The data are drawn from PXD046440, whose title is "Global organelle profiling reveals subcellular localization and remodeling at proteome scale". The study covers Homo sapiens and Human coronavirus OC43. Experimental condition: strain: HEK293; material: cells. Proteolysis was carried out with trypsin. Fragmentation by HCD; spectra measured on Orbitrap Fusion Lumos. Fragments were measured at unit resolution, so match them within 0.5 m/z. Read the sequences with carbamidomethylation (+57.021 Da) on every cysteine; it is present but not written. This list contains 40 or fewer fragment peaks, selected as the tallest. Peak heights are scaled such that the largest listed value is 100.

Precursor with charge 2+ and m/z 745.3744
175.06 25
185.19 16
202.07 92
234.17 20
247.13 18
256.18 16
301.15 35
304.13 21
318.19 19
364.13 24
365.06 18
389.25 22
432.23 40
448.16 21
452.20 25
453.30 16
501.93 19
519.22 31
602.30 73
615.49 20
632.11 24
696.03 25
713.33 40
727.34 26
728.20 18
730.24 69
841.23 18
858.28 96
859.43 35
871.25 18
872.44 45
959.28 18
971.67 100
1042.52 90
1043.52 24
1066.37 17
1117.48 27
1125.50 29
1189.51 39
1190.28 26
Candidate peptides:
  SNVM(ox)ALQQGIQER	0.99
Modifications: oxidation on M4
Chemical formula: C60H104N20O22S
Theoretical neutral mass: 1488.7355 Da
Bond coverage: 10 of 12
Protein's organism: Homo sapiens
Measured neutral mass: 1488.734 Da
Stretches of unproven order: S1-N2, G9-I10
Ion assignments: 175.06 is y1, 304.13 is y2, 432.23 is y3, 602.30 is y5, 730.24 is y6, 858.28 is y7, 971.67 is y8, 1042.52 is y9, 1189.51 is y10, 202.07 is b2, 301.15 is b3, 448.16 is b4, 519.22 is b5, 713.33 is y6-17, 859.43 is y7 13C, 1043.52 is y9 13C